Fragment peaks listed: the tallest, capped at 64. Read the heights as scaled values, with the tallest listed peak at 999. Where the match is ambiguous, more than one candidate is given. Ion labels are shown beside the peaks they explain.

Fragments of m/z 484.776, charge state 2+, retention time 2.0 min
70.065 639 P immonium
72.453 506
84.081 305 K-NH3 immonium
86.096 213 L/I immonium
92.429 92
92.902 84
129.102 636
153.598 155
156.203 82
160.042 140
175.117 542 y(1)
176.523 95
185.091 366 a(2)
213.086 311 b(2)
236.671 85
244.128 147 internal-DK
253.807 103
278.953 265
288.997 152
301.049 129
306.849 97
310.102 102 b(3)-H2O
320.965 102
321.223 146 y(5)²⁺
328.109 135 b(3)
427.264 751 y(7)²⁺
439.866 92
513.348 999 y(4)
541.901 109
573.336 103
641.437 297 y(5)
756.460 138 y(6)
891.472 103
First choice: DPDKPLKR - 99%
Modified residues: none; Formula: C42H73N13O13; Share of listed intensity explained: 62%; Bond coverage: 5 of 7; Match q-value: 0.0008; Source protein: Uncharacterized protein (NITMOv2_3221, A0A0K2GF84); Location: 82-89; Protein's organism: Nitrospira moscoviensis

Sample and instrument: Derived from Nitrospira moscoviensis. Recorded for this sample: run type: fraction series; strain: M-1; genome: NZ_CP011801.1; material: cells; medium: NOB mineral salts medium with nitrite; setting: membrane bioreactor, steady state; extract: soluble protein fraction, high pH reversed-phase fractionated; fraction: high pH fraction 1. Peptides were generated by digestion with trypsin. The mass spectrometer was Q Exactive.